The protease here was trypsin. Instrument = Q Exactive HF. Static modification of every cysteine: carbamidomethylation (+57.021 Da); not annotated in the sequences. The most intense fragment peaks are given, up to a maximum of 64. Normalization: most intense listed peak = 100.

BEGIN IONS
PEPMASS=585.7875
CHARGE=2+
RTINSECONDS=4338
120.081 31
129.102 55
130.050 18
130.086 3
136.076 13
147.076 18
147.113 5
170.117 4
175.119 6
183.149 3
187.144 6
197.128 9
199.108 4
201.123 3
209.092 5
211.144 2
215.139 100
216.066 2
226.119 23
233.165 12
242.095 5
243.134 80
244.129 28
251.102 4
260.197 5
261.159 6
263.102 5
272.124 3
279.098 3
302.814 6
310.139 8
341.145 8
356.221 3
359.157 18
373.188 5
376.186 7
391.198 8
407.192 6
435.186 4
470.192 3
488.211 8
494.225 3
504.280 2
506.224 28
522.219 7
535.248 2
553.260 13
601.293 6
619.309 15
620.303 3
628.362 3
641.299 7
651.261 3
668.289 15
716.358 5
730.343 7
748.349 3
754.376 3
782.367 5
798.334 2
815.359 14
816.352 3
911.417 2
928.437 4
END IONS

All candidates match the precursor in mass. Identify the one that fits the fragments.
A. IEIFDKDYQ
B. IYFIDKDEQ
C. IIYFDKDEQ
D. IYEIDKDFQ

Answer: A, IEIFDKDYQ. b and y ions matched: 8 for A, 1 for B, 1 for C and 1 for D.

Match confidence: 99%
Fragment ions:
imm. F	120.081
y1-NH3	130.050
imm. Y	136.076
y1	147.076
a2	215.139
internal IF-CO	233.165
b2	243.134
internal DK	244.129
internal DY-CO	251.102
internal IF	261.159
internal FD	263.102
internal DY	279.098
y2	310.139
b3	356.221
internal DKD	359.157
internal IFD	376.186
internal FDK	391.198
internal KDY	407.192
internal IFDK	504.280
internal FDKD	506.224
internal DKDY	522.219
y4-H2O	535.248
y4	553.260
y5-NH3	651.261
y5	668.289
y6-NH3	798.334
y6	815.359
y7-NH3	911.417
y7	928.437